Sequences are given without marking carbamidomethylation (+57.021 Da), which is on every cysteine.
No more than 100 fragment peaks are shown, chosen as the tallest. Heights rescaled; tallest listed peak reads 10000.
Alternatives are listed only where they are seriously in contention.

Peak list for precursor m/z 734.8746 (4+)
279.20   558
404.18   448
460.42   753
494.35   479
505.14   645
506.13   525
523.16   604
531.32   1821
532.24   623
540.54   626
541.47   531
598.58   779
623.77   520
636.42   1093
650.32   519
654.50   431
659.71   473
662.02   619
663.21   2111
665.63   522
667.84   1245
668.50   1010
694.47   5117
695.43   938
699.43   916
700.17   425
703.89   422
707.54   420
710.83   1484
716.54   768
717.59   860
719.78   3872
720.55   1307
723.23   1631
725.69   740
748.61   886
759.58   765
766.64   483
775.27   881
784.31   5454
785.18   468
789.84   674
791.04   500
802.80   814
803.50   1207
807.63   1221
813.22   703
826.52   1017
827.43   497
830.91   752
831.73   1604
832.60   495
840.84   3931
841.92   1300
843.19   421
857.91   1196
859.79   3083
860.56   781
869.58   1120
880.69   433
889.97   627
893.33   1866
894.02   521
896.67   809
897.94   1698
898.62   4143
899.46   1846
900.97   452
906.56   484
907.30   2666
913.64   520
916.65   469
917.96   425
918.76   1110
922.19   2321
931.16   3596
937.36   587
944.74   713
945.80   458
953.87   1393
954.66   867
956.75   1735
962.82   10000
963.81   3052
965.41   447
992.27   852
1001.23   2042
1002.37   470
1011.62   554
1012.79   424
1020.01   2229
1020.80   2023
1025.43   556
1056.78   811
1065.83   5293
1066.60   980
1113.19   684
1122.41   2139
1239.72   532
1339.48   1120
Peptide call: SMLEAQQEALEELKLESAELYAEAIK
Probability: 99%
Other contenders: none found
PTMs: none
Calculated monoisotopic mass: 2935.4736 Da
Cleavages seen: 9 of 25
Precursor neutral mass: 2935.469 Da
Order not fixed by the main ion series: S1-L10, E11-L15, S17-A18, E23-A24, I25-K26
Annotated peaks:
| m/z | ion |
|---|---|
| 460.42 | y4 |
| 531.32 | y5 |
| 694.47 | y6 |
| 695.43 | y6 isotope |
| 807.63 | y7 |
| 857.91 | b15++ |
| 918.76 | y16++ |
| 922.19 | b16++ |
| 956.75 | b17-H2O++ |
| 992.27 | b18-H2O++ |
| 1001.23 | b18++ |
| 1056.78 | b19-H2O++ |
| 1065.83 | b19++ |
| 1122.41 | b20++ |
| 1339.48 | b24++ |

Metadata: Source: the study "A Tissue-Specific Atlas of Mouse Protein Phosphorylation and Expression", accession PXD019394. This one is from Mus musculus. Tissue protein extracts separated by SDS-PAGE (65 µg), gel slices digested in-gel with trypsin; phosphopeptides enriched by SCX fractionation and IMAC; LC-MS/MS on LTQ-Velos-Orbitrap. Sample conditions: run type: fraction series; material: brain; extract: whole proteome, in-gel tryptic digest; fraction: 11. Proteins were subjected to digestion with trypsin. Acquired with CID fragmentation. The fragment scans are low resolution (about ±0.5 m/z).